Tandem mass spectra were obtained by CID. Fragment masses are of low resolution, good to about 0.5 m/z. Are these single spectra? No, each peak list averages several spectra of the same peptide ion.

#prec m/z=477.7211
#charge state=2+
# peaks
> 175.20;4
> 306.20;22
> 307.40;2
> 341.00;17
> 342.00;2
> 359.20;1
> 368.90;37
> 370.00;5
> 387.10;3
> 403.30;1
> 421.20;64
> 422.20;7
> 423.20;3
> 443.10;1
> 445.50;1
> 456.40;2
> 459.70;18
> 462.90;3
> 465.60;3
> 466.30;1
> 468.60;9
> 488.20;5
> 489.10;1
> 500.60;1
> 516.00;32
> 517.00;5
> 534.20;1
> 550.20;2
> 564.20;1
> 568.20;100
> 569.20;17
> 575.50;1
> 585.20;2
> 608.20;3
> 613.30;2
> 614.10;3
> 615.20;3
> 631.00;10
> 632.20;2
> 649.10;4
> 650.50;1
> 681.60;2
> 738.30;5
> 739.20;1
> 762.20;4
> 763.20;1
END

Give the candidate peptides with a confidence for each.
ESGLFDMR, probability 0.99

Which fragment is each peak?
175.20: y1
306.20: y2
421.20: y3
568.20: y4
341.00: y5 2+
738.30: y6
387.10: b4
649.10: b6
631.00: b6-H2O
762.20: b7-H2O
468.60: precursor-H2O 2+
422.20: y3 isotope
569.20: y4 isotope
739.20: y6 isotope
763.20: b7-H2O isotope

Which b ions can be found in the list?
b4 and b6.

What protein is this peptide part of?
4-hydroxy-tetrahydrodipicolinate reductase (dapB, P04036), residues 258 to 265.